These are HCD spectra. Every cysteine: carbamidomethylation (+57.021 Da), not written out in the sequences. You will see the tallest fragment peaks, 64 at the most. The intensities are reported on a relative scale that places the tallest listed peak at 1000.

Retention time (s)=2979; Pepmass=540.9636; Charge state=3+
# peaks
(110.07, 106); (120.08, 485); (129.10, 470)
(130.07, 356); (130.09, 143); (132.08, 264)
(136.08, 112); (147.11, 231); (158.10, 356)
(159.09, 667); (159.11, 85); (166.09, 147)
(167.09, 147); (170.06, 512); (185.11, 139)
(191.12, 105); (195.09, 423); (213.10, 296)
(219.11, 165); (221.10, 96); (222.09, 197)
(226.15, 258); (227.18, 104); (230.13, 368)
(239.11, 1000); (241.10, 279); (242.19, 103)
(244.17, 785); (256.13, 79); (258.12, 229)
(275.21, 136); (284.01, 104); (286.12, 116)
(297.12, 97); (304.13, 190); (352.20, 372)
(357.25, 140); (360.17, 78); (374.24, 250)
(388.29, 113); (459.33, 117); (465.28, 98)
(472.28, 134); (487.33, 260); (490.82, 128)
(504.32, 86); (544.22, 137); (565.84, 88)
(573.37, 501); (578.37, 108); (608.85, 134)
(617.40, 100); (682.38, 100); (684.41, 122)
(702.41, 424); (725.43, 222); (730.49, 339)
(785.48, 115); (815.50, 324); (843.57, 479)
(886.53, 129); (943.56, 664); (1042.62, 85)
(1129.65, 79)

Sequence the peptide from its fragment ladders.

The precursor sits at m/z 540.9636 with charge 3+, so the neutral mass is 1619.869 Da.

Reading from the C-terminal end, the y series starts at water plus a proton (19.018):
y1 147.11: +128.09 = K
y2 275.21: +128.10 = K
y3 388.29: +113.08 = L/I
y5 573.37: +185.08 = maybe A + N, or G + Q; order not shown
y6 702.41: +129.04 = E
y7 815.50: +113.09 = L/I
y8 886.53: +71.03 = A
y9 943.56: +57.03 = G
y10 1042.62: +99.06 = V
y11 1129.65: +87.03 = S
Beyond the last y ion, up to the whole peptide (MH+): 491.23 = a gap that this step does not resolve

Combined: <gap 491.23>SVGALE<gap 185.08>LKK. These steps give only the mass of each gap. Mass does not tell L from I, so L stands for either.

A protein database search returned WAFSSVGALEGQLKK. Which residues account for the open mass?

The gap of 491.23 is WAFS, calculated 491.217.
The gap of 185.08 is GQ, calculated 185.080.
Whole peptide: calculated 1619.867 Da, measured 1619.869.

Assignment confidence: 0.99
Fragment annotation: imm F (120.08) | y1-H2O (129.10) | y1-NH3 (130.09) | y1 (147.11) | imm W (159.09) | a2 (230.13) | b2 (258.12) | y2 (275.21) | y3 (388.29) | y9^2+ (472.28) | y5 (573.37) | y12^2+ (608.85) | y13^2+ (682.38) | y6-H2O (684.41) | y6 (702.41) | y7 (815.50) | y8 (886.53) | y9 (943.56) | y10 (1042.62) | y11 (1129.65)